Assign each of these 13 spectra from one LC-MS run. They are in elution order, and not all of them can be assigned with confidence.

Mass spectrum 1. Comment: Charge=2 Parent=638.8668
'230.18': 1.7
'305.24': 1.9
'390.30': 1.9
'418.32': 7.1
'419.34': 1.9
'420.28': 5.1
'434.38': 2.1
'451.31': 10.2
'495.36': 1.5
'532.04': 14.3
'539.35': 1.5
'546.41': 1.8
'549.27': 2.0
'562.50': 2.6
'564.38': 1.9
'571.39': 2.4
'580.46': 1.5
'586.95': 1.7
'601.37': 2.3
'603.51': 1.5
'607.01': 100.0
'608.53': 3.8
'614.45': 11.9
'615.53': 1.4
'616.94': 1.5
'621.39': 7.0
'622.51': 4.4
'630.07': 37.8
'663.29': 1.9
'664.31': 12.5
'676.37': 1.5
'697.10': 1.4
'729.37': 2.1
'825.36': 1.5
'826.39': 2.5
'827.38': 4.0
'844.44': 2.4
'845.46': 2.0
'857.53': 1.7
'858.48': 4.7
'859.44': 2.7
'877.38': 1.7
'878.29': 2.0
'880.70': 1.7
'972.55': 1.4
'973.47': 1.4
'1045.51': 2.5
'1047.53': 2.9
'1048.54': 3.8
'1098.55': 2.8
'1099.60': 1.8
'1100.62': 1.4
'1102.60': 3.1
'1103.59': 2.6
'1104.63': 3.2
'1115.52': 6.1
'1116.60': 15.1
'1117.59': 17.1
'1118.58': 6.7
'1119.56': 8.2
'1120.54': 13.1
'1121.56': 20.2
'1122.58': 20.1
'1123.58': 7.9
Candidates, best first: not identified
Measured neutral mass: 1275.719 Da

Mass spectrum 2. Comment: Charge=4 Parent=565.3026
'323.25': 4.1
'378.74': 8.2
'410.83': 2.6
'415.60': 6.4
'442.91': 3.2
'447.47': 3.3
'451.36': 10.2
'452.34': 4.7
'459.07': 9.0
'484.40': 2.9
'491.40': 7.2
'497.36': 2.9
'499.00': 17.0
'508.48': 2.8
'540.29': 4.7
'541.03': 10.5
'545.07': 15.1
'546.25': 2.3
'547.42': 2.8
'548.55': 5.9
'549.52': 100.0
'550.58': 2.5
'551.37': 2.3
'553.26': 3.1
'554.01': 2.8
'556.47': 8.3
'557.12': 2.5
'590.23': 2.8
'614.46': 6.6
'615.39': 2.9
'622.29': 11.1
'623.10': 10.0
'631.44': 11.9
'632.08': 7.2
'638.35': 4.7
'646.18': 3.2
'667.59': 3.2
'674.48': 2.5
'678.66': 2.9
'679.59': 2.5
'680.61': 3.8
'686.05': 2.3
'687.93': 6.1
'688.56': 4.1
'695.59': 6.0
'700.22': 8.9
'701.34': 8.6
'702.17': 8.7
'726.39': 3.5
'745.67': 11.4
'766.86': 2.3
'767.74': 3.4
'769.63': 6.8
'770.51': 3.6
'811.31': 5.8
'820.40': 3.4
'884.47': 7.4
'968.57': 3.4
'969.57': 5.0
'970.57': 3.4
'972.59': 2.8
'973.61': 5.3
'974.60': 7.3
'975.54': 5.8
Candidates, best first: no peptide assigned
Measured neutral mass: 2257.181 Da

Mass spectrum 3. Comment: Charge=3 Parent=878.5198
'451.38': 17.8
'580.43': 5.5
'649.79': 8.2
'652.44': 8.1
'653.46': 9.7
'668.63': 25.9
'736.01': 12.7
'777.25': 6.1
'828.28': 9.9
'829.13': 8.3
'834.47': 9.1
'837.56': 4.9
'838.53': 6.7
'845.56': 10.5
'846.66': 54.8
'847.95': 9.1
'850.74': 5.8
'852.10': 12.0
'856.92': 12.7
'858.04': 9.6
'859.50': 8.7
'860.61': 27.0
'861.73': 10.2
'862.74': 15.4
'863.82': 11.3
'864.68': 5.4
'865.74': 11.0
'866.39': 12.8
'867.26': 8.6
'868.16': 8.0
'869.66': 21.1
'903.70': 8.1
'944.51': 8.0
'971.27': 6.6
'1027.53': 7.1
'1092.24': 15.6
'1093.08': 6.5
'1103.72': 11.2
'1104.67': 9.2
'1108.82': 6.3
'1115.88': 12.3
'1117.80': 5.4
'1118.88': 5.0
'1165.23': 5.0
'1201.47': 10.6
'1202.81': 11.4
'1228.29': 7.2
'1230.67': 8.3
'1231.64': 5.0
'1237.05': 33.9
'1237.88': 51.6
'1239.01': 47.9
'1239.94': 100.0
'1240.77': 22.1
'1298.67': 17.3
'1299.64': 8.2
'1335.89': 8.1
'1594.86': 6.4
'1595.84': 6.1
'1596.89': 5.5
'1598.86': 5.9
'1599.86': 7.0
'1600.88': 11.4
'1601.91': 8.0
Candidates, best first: unidentified
Measured neutral mass: 2632.538 Da

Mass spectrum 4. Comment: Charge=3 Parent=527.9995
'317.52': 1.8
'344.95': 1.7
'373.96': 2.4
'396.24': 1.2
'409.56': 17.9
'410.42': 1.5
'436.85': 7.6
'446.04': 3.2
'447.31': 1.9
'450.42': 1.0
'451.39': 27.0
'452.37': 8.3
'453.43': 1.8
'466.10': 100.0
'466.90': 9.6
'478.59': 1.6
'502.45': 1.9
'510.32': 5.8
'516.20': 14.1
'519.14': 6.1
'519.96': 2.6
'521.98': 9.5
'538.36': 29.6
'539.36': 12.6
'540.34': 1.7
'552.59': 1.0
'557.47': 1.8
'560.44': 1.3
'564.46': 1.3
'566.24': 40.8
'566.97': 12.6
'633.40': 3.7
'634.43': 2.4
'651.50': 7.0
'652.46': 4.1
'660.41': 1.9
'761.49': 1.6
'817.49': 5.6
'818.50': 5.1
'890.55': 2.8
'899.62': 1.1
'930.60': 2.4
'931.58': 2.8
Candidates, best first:
1. [TMTpro]-DIRELVTK[TMTpro]	70%
2. [TMTpro]-AALQELLSK[TMTpro] selected as M+1	5%
3. none of these	25%
Measured neutral mass: 1580.977 Da
What each peak is (best match):
373.96  y4-H2O++
409.56  b4++
451.39  y1
452.37  y1 isotope
466.10  b5++
516.20  b6++
521.98  p-H2O+++
566.24  b7++
633.40  y3-H2O
651.50  y3
931.58  b5

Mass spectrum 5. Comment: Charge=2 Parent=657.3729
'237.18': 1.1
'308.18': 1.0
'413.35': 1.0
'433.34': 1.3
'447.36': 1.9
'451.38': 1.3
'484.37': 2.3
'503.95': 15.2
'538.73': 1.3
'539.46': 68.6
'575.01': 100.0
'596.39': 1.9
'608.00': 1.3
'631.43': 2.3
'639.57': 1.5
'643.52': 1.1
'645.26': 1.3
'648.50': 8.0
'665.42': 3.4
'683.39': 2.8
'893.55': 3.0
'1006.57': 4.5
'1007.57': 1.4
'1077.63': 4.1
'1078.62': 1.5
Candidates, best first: unidentified
Measured neutral mass: 1312.731 Da

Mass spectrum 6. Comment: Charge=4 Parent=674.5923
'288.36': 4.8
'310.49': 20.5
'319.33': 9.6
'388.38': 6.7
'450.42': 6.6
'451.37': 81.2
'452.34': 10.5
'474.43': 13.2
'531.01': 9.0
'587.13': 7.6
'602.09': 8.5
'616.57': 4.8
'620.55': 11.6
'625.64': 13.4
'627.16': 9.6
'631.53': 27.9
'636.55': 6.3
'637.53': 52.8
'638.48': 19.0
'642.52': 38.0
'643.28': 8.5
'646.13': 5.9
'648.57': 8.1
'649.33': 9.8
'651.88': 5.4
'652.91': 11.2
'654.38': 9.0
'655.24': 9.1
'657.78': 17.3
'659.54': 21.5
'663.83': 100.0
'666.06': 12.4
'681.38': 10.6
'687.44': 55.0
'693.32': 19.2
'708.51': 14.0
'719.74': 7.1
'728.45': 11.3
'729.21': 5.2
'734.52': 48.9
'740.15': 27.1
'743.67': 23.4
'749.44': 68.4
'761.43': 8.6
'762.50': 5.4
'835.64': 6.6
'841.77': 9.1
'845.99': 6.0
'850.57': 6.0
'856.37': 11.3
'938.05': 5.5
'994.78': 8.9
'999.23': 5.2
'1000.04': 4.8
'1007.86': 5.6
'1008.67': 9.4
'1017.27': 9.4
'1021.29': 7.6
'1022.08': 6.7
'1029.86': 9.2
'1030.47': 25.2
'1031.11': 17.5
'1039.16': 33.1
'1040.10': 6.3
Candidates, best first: none found
Measured neutral mass: 2694.340 Da

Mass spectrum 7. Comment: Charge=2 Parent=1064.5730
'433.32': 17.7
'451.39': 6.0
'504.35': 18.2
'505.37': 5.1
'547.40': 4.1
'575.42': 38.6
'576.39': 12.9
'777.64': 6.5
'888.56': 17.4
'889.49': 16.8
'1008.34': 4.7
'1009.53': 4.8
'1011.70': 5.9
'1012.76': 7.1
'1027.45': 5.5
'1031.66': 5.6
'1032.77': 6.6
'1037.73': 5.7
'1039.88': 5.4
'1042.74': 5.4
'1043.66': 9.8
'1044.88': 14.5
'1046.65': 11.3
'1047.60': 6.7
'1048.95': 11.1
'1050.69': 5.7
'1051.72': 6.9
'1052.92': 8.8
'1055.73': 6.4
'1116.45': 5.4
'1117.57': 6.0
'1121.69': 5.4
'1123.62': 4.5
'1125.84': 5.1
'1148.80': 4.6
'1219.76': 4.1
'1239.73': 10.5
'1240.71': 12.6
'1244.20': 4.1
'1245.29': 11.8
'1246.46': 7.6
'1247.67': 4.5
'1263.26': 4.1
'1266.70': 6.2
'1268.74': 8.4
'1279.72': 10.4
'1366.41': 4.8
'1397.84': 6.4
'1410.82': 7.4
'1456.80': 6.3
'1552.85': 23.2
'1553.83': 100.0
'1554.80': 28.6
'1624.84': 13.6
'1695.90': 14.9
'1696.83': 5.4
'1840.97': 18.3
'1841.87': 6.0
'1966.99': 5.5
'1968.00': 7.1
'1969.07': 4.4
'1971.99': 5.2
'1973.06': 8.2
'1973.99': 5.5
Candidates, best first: unknown
Measured neutral mass: 2127.131 Da

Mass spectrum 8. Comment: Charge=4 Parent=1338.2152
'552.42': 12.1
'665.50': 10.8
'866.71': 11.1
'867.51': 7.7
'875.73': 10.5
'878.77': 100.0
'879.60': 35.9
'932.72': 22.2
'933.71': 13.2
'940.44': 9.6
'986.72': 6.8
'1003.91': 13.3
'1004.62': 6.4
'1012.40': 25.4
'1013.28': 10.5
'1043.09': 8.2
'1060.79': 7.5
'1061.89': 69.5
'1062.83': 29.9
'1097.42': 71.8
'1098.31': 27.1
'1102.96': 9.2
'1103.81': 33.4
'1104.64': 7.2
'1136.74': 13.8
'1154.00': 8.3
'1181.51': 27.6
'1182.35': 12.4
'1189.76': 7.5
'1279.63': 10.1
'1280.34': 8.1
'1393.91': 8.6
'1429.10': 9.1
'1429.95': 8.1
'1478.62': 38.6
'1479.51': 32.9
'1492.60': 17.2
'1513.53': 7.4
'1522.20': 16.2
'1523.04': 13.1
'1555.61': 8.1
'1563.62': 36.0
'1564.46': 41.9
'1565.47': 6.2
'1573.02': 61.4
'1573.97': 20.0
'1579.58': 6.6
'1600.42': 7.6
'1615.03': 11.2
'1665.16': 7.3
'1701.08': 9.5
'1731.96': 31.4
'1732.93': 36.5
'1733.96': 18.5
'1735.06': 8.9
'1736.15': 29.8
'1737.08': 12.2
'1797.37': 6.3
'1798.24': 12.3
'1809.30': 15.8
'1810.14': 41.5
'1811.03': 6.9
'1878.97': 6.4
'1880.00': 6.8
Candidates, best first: unassigned
Measured neutral mass: 5348.832 Da

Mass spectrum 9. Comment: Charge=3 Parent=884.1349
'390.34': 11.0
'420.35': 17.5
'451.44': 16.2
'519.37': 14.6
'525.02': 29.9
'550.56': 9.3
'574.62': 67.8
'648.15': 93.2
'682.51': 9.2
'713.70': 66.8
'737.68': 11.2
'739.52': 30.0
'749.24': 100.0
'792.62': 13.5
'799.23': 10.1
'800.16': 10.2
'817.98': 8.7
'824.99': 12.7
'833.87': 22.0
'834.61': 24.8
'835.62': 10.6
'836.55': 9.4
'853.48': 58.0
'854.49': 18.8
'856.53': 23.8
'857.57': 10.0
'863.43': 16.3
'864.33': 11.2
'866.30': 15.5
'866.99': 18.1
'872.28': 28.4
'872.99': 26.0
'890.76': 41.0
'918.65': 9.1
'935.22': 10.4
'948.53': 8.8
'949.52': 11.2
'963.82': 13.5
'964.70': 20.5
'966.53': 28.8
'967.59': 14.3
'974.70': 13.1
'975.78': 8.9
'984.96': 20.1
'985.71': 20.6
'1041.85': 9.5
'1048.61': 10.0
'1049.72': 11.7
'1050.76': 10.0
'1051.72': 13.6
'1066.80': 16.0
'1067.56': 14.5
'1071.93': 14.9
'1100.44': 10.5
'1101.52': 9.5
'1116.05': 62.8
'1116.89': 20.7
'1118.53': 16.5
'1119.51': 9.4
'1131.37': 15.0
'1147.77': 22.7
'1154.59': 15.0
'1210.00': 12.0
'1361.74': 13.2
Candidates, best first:
1. [TMTpro]-SLLGPYLVFMASTINGYEGTGR	99%
Chemical formula: C114[13C]7H189N27[15N]2O35S
Precursor mass error: +1.2 ppm
Taxon: Homo sapiens
Measured neutral mass: 2649.383 Da
What each peak is:
390.34  y4
519.37  y5
574.62  b8++
648.15  b9++
682.51  y6
713.70  b10++
739.52  y7
749.24  b11++
792.62  b12++
853.48  y8
854.49  y8 isotope
890.76  b14-H2O++
948.53  y9-H2O
949.52  y9-NH3
966.53  y9
967.59  y9 isotope
1048.61  b7
1066.80  b17++
1131.37  b18++
1147.77  b8
1154.59  y11

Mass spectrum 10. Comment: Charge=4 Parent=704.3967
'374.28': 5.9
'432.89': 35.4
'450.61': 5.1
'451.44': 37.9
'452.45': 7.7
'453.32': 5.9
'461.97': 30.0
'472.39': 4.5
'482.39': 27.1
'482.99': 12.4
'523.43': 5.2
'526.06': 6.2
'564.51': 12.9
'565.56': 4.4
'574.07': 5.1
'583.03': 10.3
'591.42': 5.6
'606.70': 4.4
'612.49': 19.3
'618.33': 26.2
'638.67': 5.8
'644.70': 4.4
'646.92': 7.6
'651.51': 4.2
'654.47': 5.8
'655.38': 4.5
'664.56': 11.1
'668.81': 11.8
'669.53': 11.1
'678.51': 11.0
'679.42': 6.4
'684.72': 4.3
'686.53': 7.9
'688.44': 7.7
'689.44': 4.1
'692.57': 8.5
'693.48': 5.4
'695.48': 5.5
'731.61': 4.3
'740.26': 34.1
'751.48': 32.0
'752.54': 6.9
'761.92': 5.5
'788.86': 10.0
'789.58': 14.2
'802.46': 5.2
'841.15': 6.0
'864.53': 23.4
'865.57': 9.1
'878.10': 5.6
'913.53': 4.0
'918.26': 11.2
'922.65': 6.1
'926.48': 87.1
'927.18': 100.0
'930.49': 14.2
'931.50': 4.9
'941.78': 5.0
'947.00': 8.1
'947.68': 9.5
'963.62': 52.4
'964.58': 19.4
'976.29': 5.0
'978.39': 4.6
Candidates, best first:
1. [TMTpro]-FAPMLVPYIWQNQPFNLK[TMTpro]	99%
Chemical formula: C124[13C]14H206N26[15N]4O30S
Precursor mass error: -0.4 ppm
Taxon: Homo sapiens
Measured neutral mass: 2813.558 Da
What each peak is:
432.89  b5++
451.44  y1
461.97  y5++
482.39  b6++
523.43  b2
564.51  y2
565.56  y2 isotope
583.03  y7++
668.81  b9++
678.51  y3
679.42  y3 isotope
740.26  y9++
751.48  b4
752.54  b4 isotope
864.53  b5
865.57  b5 isotope
878.10  y11++
922.65  y5
926.48  y12++
947.00  b13++
963.62  b6
964.58  b6 isotope
976.29  y13++

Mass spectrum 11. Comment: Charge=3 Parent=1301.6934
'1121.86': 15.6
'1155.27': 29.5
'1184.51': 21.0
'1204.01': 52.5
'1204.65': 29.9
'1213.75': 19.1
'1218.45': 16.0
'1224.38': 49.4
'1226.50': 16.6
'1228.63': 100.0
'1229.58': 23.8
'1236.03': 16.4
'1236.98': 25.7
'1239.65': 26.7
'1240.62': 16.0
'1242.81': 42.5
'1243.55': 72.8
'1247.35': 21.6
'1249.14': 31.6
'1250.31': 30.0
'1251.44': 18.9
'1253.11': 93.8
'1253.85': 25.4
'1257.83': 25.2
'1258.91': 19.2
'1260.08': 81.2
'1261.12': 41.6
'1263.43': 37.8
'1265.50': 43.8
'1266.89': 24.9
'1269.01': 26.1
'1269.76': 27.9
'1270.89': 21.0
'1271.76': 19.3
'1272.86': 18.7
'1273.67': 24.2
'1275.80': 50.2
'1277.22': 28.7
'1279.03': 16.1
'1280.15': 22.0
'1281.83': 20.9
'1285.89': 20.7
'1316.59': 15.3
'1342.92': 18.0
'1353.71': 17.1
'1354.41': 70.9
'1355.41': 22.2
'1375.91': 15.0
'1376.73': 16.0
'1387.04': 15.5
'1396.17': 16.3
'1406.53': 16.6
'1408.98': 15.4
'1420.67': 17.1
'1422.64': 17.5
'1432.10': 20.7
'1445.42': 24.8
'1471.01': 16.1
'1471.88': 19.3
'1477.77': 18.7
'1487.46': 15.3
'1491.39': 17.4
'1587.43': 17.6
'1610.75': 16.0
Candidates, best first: no reliable match
Measured neutral mass: 3902.058 Da

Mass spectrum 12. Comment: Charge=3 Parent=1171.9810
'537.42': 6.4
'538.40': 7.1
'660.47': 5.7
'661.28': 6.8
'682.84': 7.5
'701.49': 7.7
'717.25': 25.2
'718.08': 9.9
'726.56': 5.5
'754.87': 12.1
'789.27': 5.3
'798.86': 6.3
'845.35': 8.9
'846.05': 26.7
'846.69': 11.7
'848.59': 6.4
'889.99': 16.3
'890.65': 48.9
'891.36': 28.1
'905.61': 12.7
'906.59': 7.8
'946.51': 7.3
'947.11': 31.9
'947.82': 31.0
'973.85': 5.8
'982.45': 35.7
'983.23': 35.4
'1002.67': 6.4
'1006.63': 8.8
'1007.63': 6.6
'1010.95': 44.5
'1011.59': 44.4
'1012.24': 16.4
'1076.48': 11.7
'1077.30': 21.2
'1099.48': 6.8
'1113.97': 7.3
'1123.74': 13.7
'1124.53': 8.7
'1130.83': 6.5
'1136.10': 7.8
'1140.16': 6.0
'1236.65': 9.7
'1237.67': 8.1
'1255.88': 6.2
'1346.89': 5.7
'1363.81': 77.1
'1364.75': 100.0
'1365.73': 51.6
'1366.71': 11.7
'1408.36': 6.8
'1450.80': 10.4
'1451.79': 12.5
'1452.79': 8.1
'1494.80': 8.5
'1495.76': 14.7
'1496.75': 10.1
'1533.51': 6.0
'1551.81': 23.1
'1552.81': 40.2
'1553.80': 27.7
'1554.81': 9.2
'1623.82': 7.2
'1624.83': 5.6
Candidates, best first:
1. [TMTpro]-TMPLTSTSLTIGSLALAGMPFLTGFYSK[TMTpro]	90%
Chemical formula: C149[13C]14H263N31[15N]4O45S2
Precursor mass error: +1.5 ppm
Taxon: Homo sapiens
Measured neutral mass: 3512.921 Da
What each peak is:
537.42  b2
538.40  y2
701.49  y3
889.99  b15++
905.61  y5
906.59  y5 isotope
946.51  b16++
982.45  b17++
1006.63  y6
1007.63  y6 isotope
1010.95  b18++
1076.48  b19++
1123.74  b8
1130.83  y19-H2O++
1236.65  b9
1237.67  b9 isotope
1346.89  y9-NH3
1363.81  y9
1450.80  b11
1494.80  y10
1551.81  y11

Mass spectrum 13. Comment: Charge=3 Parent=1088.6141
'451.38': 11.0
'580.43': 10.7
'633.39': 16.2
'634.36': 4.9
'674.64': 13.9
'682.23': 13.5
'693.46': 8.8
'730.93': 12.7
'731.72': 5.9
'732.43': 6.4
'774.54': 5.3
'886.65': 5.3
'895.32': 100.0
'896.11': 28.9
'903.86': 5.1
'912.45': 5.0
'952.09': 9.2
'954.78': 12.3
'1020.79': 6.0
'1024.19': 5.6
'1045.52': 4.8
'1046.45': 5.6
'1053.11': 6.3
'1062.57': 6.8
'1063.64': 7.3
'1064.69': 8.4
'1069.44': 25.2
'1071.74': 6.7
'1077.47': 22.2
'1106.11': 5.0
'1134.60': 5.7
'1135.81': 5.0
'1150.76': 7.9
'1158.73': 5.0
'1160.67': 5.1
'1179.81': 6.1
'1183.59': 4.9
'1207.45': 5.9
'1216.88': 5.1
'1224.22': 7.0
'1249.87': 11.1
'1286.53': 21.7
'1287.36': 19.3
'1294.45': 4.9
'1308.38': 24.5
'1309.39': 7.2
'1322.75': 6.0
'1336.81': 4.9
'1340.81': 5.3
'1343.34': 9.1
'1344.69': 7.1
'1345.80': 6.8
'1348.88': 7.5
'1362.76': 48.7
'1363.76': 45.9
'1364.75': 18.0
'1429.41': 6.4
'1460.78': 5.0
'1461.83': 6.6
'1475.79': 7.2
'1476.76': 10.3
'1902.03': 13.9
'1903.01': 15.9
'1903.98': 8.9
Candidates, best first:
1. [TMTpro]-VLQGVNGEM[Oxidation]VLSQLLPMAEQLLEK[TMTpro]	90%
Chemical formula: C132[13C]14H249N31[15N]4O43S2
Precursor mass error: +1.2 ppm
Taxon: Homo sapiens
Measured neutral mass: 3262.820 Da
What each peak is:
451.38  y1
580.43  y2
633.39  y8++
682.23  y9++
693.46  y3
730.93  b11++
774.54  b12++
895.32  b14++
1063.64  y6
1134.60  y7
1286.53  b21++
1344.69  y9-H2O
1362.76  y9
1363.76  y9 isotope
1460.78  b11
1475.79  y10
1902.03  b15
1903.01  b15 isotope

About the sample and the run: Species sampled: Homo sapiens. HEK293T cells were subjected to Torin1 treatment or withdrawal of single amino acids, and newly synthesized proteins were labelled with azidohomoalanine, enriched on streptavidin and quantified by TMTpro 16plex. Cleaved with trypsin. Instrument and fragmentation method: Orbitrap Fusion Lumos, CID. Fragment masses are of low resolution, good to about 0.5 m/z.